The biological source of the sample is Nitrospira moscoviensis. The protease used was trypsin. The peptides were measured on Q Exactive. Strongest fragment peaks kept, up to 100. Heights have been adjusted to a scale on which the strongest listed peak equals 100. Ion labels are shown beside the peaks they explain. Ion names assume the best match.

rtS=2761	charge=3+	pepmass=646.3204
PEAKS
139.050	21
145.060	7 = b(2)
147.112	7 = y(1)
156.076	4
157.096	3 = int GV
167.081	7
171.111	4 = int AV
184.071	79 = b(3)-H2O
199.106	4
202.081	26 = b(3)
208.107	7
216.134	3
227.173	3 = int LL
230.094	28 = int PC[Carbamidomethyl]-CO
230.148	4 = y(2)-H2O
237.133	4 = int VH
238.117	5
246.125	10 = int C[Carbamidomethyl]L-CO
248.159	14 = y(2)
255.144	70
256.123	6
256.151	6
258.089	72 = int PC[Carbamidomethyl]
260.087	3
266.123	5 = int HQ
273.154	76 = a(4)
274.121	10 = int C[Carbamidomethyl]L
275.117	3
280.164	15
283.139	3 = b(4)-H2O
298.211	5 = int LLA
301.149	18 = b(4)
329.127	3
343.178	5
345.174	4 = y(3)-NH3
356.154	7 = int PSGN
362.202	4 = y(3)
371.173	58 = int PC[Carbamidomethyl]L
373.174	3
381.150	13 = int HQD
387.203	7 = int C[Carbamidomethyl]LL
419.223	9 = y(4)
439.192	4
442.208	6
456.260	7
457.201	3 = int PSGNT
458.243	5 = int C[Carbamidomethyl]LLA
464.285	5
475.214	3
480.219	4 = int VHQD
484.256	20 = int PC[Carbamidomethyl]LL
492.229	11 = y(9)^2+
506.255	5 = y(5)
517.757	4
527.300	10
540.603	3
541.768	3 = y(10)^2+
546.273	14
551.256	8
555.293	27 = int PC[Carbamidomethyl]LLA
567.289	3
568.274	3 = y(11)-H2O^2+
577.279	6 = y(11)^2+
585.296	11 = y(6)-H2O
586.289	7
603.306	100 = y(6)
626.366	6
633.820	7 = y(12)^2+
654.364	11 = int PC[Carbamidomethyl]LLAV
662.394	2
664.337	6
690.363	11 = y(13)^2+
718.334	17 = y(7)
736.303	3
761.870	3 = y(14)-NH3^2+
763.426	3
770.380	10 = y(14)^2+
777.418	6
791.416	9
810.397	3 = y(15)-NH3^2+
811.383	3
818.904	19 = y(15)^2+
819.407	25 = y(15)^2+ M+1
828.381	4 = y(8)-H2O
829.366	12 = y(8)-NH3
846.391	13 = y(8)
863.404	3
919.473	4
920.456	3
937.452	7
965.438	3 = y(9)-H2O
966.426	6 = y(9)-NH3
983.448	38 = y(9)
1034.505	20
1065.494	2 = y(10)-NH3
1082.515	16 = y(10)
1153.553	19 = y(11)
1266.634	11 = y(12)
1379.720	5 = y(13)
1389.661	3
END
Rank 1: GSGVPC[Carbamidomethyl]LLAVHQDPSGNTK
Certainty: 0.99
Modifications: carbamidomethylation on C6
Monoisotopic mass: 1935.9473 Da
Share of listed intensity explained: 75%
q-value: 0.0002
Source protein: Ketol-acid reductoisomerase (NADP(+)) (ilvC, A0A0K2G8M2)
Residues: 142-160
Order taken from the database: G1-S2